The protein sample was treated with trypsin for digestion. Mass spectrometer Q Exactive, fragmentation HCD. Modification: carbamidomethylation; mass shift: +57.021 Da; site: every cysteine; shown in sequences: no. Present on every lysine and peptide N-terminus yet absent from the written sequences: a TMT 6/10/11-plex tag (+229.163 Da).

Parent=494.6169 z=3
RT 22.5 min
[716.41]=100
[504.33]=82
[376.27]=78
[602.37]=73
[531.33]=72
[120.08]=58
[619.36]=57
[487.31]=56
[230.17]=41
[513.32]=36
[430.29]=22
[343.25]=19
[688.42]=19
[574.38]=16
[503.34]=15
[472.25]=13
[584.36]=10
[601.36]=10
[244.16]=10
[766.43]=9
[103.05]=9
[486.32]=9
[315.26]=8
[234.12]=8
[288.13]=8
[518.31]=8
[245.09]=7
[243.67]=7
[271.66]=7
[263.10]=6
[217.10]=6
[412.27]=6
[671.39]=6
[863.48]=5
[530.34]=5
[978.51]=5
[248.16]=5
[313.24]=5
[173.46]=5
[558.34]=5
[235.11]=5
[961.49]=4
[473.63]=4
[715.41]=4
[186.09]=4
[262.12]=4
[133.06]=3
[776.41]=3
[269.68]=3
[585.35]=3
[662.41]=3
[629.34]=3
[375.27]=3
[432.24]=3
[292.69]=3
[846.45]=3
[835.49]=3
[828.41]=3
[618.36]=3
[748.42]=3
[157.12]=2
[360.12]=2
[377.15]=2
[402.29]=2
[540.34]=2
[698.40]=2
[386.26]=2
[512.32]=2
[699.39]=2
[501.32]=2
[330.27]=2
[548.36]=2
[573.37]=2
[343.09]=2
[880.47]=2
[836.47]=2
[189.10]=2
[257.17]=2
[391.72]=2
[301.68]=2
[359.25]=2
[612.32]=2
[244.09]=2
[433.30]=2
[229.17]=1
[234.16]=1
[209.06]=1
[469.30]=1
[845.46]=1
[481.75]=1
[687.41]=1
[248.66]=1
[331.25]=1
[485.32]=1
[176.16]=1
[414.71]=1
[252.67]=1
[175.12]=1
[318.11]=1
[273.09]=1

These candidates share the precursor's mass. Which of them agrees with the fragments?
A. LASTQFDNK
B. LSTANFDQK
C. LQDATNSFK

Option B.

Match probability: 0.99
Identified fragments: 120.08 = imm F, 186.09 = int AN, 230.17 = whole tag, 234.12 = int NF-CO, 235.11 = int FD-CO, 244.09 = int DQ, 244.16 = y2-NH3 2+, 252.67 = y2 2+, 262.12 = int NF, 263.10 = int FD, 315.26 = a1, 343.25 = b1, 359.25 = y1-NH3, 376.27 = y1, 377.15 = int NFD, 402.29 = a2, 412.27 = b2-H2O, 430.29 = b2, 486.32 = y2-H2O, 487.31 = y2-NH3, 503.34 = a3, 504.33 = y2, 513.32 = b3-H2O, 531.33 = b3, 574.38 = a4, 584.36 = b4-H2O, 601.36 = y3-H2O, 602.37 = b4, 619.36 = y3, 688.42 = a5, 698.40 = b5-H2O, 699.39 = b5-NH3, 716.41 = b5, 748.42 = y4-H2O, 766.43 = y4, 835.49 = a6, 863.48 = b6, 880.47 = y5, 961.49 = b7-NH3, 978.51 = b7